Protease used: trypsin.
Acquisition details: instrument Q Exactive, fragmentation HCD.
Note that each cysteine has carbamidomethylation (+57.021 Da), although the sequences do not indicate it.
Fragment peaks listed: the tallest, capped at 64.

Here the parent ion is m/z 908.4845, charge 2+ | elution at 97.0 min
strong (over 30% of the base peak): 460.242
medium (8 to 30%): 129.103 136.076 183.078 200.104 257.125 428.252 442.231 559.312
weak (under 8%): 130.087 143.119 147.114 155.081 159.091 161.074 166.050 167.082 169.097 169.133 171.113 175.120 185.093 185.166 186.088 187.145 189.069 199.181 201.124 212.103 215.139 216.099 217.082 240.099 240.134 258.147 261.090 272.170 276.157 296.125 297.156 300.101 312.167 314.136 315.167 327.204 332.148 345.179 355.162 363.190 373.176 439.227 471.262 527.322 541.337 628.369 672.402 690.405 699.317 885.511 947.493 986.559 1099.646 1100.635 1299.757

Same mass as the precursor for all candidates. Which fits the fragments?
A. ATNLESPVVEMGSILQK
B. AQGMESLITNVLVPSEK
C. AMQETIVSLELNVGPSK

B; AQGMESLITNVLVPSEK. In terms of matched b and y ions, the counts are 1 for A, 12 for B and 2 for C.

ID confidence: near certain
Explained peaks:
460.242  y_4
257.125  b_3
200.104  b_2
559.312  y_5
129.103  y_1-H2O
442.231  y_4-H2O
183.078  b_2-NH3
428.252  int. ITNV
986.559  y_9
363.190  y_3
276.157  y_2
1099.646  y_10
314.136  int. PSE
315.167  int. TNV
672.402  y_6
147.114  y_1
258.147  y_2-H2O
296.125  int. PSE-H2O
189.069  int. GM
240.099  b_3-NH3
201.124  int. SL
216.099  int. TN
885.511  y_8
167.082  int. PS-H2O
187.145  int. IT-CO
185.093  int. PS
215.139  int. IT
1299.757  y_12
130.087  y_1-NH3
261.090  int. ME
186.088  int. QG
297.156  int. TNV-H2O
217.082  int. ES
327.204  int. NVL
699.317  b_7-H2O
345.179  y_3-H2O
161.074  int. GM-CO